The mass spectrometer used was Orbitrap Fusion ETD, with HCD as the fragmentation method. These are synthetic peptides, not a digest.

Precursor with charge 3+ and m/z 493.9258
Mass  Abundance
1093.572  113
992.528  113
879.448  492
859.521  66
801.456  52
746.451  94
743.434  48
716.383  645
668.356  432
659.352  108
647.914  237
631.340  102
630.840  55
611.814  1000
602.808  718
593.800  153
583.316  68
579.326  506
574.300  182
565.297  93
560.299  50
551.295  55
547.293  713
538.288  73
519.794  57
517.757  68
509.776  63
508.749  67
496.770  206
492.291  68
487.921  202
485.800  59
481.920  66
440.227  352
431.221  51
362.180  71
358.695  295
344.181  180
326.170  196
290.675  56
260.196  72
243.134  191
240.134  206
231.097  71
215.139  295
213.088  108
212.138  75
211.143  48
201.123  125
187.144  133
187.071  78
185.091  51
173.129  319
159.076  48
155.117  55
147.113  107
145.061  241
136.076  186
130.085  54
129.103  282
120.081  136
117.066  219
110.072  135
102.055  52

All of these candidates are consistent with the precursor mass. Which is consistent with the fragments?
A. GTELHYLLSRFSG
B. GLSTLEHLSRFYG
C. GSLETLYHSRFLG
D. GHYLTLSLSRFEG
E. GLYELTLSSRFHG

Candidate C.

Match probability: 0.99
Fragment annotation:
102.055	imm E
110.072	imm H
117.066	a2
120.081	imm F
136.076	imm Y
145.061	b2
173.129	int SL-CO
187.144	int TL-CO
201.123	int SL
213.088	int ET-H2O
215.139	int TL
231.097	int ET
240.134	b3-H2O
243.134	int LE
326.170	int LET-H2O
344.181	int LET
358.695	y6 2+
431.221	y7-H2O 2+
440.227	y7 2+
487.921	p-H2O 3+
492.291	y4
496.770	y8 2+
538.288	y9-H2O 2+
547.293	y9 2+
579.326	y5
602.808	y10-H2O 2+
611.814	y10 2+
659.352	y11-H2O 2+
668.356	y11 2+
716.383	y6
879.448	y7
992.528	y8
1093.572	y9